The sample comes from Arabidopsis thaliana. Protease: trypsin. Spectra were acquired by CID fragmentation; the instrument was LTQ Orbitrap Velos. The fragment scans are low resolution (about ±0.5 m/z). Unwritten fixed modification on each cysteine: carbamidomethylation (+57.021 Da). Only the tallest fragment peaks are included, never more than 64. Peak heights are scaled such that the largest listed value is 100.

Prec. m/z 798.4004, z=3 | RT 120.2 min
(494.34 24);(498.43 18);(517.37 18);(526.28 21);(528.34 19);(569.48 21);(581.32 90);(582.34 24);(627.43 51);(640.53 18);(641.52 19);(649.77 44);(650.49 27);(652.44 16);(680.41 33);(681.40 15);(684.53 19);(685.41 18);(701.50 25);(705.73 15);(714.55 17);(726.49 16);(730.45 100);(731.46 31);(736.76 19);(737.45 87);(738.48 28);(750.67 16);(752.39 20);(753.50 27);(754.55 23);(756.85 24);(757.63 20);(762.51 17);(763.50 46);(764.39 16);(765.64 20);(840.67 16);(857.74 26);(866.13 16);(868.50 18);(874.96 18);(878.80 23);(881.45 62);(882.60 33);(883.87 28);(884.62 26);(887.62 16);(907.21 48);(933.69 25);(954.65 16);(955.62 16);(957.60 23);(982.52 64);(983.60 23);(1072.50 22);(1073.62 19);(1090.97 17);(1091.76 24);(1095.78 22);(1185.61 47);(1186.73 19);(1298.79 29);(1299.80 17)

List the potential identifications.
1. VLDEAVSSGVDIILTSGGVSM[Oxidation]GDR | near certain

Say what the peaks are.
y4 494.34 | b5 528.34 | y5 581.32 | y5 isotope 582.34 | b6 627.43 | b13^2 649.77 | y6 680.41 | y6 isotope 681.40 | b7 714.55 | y7 737.45 | y7 isotope 738.48 | y17^2 840.67 | b18^2 857.74 | y9 881.45 | y9 isotope 882.60 | b19^2 907.21 | y19^2 933.69 | b10 957.60 | y10 982.52 | y10 isotope 983.60 | b12 1185.61 | b12 isotope 1186.73 | b13 1298.79 | b13 isotope 1299.80

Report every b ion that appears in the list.
b5, b6, b7, b10, b12, b13, b18 and b19.

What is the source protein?
Molybdopterin biosynthesis protein CNX1 (CNX1, Q39054), residues 250 to 273 (other genes whose proteins hold it: 1).